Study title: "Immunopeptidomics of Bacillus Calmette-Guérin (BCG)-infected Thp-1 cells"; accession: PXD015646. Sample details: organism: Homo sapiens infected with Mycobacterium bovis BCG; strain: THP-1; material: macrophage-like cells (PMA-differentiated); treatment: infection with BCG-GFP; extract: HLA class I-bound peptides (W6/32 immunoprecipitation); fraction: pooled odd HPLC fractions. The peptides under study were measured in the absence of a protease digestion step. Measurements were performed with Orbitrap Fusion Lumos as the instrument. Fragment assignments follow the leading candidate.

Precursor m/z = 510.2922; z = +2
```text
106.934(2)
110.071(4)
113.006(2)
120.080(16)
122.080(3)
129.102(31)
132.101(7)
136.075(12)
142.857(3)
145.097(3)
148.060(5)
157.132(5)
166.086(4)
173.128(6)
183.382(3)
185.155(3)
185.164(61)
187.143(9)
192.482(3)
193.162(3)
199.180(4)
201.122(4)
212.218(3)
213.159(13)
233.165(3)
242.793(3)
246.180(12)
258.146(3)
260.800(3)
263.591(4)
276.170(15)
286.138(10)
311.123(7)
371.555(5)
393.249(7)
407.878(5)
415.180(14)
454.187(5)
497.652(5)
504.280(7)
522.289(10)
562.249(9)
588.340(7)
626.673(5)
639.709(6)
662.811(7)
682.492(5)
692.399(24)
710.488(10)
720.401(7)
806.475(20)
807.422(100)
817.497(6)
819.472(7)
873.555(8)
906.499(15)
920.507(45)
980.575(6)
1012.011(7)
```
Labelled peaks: {"807.422": "y7", "185.164": "a2", "920.507": "y8", "692.399": "y6", "120.080": "immonium F", "276.170": "int FK", "415.180": "int DGLE", "213.159": "b2", "246.180": "y2", "522.289": "y4", "286.138": "int LDG", "504.280": "y4-H2O", "393.249": "y3"}
Rank 1: VLDGLEFKV, secure
Mods: none | Monoisotopic mass: 1018.5699 Da | Bonds covered: 6 of 8 | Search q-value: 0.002 | Protein match: Structural maintenance of chromosomes protein 2 (SMC2, O95347) | Position in protein: 1064-1072 | Precursor neutral mass: 1018.570 Da | Residues the ladder does not order: G4-L5, K8-V9